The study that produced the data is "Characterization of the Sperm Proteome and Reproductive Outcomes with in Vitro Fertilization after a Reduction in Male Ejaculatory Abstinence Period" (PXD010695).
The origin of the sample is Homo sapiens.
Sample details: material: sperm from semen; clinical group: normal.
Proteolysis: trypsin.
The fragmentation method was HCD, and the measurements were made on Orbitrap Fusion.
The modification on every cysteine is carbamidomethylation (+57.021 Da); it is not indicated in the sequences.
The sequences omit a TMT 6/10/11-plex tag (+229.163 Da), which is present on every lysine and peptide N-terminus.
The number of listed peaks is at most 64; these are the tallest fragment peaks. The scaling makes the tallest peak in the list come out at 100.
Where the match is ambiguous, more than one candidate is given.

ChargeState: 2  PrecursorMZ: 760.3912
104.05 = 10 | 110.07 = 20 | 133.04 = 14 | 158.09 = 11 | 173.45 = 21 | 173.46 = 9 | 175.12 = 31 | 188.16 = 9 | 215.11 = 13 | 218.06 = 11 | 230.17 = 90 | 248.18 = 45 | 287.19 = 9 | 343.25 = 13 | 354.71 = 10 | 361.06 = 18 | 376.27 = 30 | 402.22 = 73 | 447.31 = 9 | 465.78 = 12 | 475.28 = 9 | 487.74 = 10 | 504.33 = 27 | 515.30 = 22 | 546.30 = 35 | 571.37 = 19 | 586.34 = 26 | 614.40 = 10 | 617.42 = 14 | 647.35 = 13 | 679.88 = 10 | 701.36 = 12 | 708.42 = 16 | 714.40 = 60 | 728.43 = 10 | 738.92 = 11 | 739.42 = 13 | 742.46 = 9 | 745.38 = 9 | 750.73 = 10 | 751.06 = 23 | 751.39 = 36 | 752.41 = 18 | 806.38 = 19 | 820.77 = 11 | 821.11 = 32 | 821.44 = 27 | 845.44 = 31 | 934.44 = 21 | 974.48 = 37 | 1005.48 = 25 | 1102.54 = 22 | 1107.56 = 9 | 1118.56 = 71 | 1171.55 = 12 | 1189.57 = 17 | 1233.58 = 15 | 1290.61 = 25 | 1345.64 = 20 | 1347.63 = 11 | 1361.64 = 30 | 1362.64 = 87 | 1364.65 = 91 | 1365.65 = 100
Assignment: GDLAQMEQSVGR 0.99
Chemical formula: C59[13C]4H107N18[15N]O22S; Theoretical neutral mass: 1518.7663 Da; Mass error: +1.0 ppm; Share of listed intensity explained: 42%; Backbone bonds with an ion: 10 of 11; Protein's organism: Homo sapiens; Measured neutral mass: 1518.768 Da; Order not fixed by the main ion series: V10-G11
Marked peaks: {"175.12": "y1", "546.30": "y5", "806.38": "y7", "934.44": "y8", "1005.48": "y9", "1118.56": "y10", "1233.58": "y11", "287.19": "b1", "402.22": "b2", "515.30": "b3", "586.34": "b4", "714.40": "b5", "845.44": "b6", "974.48": "b7", "1102.54": "b8", "1189.57": "b9", "158.09": "y1-NH3", "215.11": "y2-NH3", "751.39": "prec-H2O²⁺", "104.05": "immonium M", "230.17": "cleaved tag"}